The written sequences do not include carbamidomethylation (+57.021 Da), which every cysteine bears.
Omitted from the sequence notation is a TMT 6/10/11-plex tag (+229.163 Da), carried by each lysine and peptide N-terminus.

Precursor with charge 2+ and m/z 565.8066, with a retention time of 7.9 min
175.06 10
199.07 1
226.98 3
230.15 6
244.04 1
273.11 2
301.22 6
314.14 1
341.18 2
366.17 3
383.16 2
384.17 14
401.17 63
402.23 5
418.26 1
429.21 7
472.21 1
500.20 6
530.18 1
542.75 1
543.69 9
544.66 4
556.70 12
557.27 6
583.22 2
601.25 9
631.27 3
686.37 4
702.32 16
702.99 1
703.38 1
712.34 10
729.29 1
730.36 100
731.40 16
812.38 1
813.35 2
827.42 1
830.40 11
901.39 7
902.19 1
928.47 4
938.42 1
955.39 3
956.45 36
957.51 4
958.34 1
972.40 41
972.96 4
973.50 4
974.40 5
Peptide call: AQATEPER
Confidence in the match: high
Mods: only the fixed ones; Chemical formula: C44[13C]4H80N13[15N]O17; Theoretical neutral mass: 1129.5930 Da; Matched intensity: 74%; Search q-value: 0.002; Protein: Pyruvate dehydrogenase [ubiquinone] (poxB, P07003); Species: Escherichia coli; Precursor neutral mass: 1129.599 Da; Residues the ladder does not order: none
Peak identities:
175.06 10 y1
199.07 1 none
226.98 3 none
230.15 6 none
244.04 1 none
273.11 2 a1
301.22 6 b1
314.14 1 none
341.18 2 none
366.17 3 none
383.16 2 none
384.17 14 y3-17
401.17 63 y3
402.23 5 y3 iso1
418.26 1 none
429.21 7 b2
472.21 1 none
500.20 6 b3
530.18 1 none
542.75 1 none
543.69 9 none
544.66 4 none
556.70 12 precursor-18(2+)
557.27 6 none
583.22 2 none
601.25 9 b4
631.27 3 y5
686.37 4 none
702.32 16 y6
702.99 1 none
703.38 1 none
712.34 10 b5-18
729.29 1 none
730.36 100 b5
731.40 16 b5 iso1
812.38 1 none
813.35 2 y7-17
827.42 1 b6
830.40 11 y7
901.39 7 none
902.19 1 none
928.47 4 a7
938.42 1 b7-18
955.39 3 none
956.45 36 b7
957.51 4 b7 iso1
958.34 1 none
972.40 41 none
972.96 4 none
973.50 4 none
974.40 5 none

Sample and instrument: Species: Escherichia coli. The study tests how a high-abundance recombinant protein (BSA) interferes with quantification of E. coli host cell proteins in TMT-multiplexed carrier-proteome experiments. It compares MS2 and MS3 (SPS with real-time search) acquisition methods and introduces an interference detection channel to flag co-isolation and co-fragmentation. Recorded for this sample: strain: DH5-alpha; material: cell lysate digest; medium: LB broth. Proteolytic enzyme: trypsin. The peptide ions were fragmented by CID; the mass spectrometer was Orbitrap Fusion. Expect fragment mass errors of up to 0.5 m/z.